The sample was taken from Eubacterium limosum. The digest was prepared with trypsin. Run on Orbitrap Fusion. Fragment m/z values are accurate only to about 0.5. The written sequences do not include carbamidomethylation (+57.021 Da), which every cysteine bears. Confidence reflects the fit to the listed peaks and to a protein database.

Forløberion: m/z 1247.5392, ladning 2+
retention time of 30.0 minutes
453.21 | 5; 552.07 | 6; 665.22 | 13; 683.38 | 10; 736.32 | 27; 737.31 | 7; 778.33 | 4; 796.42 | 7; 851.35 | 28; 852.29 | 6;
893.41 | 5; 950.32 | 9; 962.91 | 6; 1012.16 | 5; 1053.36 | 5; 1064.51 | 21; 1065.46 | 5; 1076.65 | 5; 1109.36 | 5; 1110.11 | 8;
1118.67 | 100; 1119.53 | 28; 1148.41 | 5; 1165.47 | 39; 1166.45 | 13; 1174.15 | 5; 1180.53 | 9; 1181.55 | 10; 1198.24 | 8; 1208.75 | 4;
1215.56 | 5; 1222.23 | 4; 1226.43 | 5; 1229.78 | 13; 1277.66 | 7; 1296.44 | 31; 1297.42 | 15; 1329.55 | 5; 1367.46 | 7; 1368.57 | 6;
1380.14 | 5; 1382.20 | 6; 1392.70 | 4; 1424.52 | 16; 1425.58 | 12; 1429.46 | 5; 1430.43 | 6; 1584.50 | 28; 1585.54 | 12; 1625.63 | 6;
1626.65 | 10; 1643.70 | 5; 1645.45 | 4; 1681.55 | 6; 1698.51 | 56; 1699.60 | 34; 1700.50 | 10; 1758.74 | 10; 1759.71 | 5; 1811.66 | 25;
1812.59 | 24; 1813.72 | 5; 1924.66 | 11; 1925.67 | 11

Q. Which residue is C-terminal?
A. Arginine (R)

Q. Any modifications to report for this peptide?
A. No reportable modification.

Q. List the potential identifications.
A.
1. EEPDVIINCGAMTNVDGCETNR, secure

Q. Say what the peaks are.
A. 453.21 (b4-H2O), 552.07 (b5-H2O), 665.22 (b6-H2O), 683.38 (b6), 736.32 (y6), 737.31 (y6 13C), 778.33 (b7-H2O), 796.42 (b7), 851.35 (y7), 852.29 (y7 13C), 893.41 (b8-NH3), 950.32 (y8), 962.91 (y17²⁺), 1053.36 (b9-NH3), 1064.51 (y9), 1065.46 (y9 13C), 1109.36 (b10-H2O), 1118.67 (y20²⁺), 1148.41 (y10-NH3), 1165.47 (y10), 1166.45 (y10 13C), 1174.15 (y21-H2O²⁺), 1180.53 (b11-H2O), 1181.55 (b11-NH3), 1296.44 (y11), 1297.42 (y11 13C), 1329.55 (b12), 1367.46 (y12), 1368.57 (y12 13C), 1424.52 (y13), 1425.58 (y13 13C), 1430.43 (b13), 1584.50 (y14), 1585.54 (y14 13C), 1625.63 (b15-H2O), 1626.65 (b15-NH3), 1643.70 (b15), 1681.55 (y15-NH3), 1698.51 (y15), 1699.60 (y15 13C), 1758.74 (b16), 1759.71 (b16 13C), 1811.66 (y16), 1812.59 (y16 13C), 1924.66 (y17), 1925.67 (y17 13C)

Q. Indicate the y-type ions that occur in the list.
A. y6, y7, y8, y9, y10, y11, y12, y13, y14, y15, y16, y17 and y20.

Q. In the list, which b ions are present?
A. b6, b7, b12, b13, b15 and b16.

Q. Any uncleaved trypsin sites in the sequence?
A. None present.